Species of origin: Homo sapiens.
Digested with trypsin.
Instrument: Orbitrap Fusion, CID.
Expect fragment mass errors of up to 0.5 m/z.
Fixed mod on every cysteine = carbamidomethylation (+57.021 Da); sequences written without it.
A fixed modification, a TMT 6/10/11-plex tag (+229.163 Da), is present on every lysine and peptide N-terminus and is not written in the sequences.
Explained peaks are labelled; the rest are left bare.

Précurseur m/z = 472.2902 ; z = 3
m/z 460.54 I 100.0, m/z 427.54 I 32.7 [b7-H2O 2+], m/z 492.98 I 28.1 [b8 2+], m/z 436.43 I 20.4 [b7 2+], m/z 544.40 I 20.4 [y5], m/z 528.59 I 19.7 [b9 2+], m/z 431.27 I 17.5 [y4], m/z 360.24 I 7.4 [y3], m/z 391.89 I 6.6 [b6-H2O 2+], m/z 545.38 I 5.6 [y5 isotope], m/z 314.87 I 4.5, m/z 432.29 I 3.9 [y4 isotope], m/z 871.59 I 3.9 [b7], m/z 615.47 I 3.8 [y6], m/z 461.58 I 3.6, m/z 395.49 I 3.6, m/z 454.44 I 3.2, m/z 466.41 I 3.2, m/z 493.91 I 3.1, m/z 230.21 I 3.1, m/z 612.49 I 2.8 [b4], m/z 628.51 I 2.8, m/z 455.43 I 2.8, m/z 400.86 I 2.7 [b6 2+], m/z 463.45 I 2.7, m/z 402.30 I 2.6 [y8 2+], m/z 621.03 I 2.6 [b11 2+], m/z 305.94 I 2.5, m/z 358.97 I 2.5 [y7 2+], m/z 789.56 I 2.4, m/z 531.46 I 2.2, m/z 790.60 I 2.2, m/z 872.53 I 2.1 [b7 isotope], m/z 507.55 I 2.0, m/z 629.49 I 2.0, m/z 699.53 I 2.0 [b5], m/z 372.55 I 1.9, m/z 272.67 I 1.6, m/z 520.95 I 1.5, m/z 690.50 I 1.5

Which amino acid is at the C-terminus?
Arginine, R.

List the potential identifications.
IVGLSTALANAR
Match confidence: 99%
Also possible: n/a

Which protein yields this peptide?
Activating signal cointegrator 1 complex subunit 3 (ASCC3, Q8N3C0), residues 1486 to 1497.

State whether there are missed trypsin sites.
Missed sites: 0.